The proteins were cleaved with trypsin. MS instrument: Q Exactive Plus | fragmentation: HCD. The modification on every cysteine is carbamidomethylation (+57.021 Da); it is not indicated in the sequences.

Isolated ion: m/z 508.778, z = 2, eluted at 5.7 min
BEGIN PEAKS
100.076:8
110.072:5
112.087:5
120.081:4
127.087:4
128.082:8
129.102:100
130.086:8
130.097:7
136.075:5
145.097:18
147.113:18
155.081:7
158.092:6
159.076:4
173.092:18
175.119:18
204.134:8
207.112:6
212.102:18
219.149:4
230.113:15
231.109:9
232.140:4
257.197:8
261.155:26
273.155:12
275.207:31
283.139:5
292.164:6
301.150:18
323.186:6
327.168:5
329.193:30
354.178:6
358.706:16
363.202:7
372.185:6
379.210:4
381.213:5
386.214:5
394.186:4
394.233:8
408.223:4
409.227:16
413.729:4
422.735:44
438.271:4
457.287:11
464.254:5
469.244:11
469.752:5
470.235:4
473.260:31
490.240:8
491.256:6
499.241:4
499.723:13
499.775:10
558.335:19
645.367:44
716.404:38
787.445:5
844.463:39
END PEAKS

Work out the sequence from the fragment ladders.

The 2+ precursor ion, m/z 508.778, has neutral mass 1015.541 Da.

For the y series, read from the C-terminus and start from water plus a proton (19.018):
y1 175.119: +156.101 = R
y2 232.140: +57.021 = G
y3 329.193: +97.053 = P
y4 457.287: +128.094 = K
y5 558.335: +101.048 = T
y6 645.367: +87.032 = S
y7 716.404: +71.037 = A
y8 787.445: +71.041 = A
y9 844.463: +57.018 = G
From: last y ion; to: whole peptide (MH+); difference: 172.09 = perhaps A + T (order unknown)

Beginning at a proton (1.007), read the b ions from the N-terminus:
b2 173.092: +172.085 = perhaps A + T (order unknown)
b3 230.113: +57.021 = G
b4 301.150: +71.037 = A
b5 372.185: +71.035 = A

What the steps support is [172.085 Da]GAASTKPGR; they leave the rest open.

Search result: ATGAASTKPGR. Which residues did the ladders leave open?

Gap 172.085 -> AT (172.085)
The whole peptide comes to 1015.541 Da, against 1015.541 measured.

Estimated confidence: very high, 99%
Peak labels: 175.119 is y1, 232.140 is y2, 329.193 is y3, 457.287 is y4, 558.335 is y5, 645.367 is y6, 323.186 is y6^2, 716.404 is y7, 358.706 is y7^2, 787.445 is y8, 844.463 is y9, 422.735 is y9^2, 473.260 is y10^2, 173.092 is b2, 230.113 is b3, 301.150 is b4, 372.185 is b5, 158.092 is y1-17, 413.729 is y9-18^2, 464.254 is y10-18^2, 155.081 is b2-18, 212.102 is b3-18, 283.139 is b4-18, 354.178 is b5-18, 145.097 is a2, 273.155 is a4, 499.775 is prec-18^2, 159.076 is int(TG), 112.087 is immonium R-17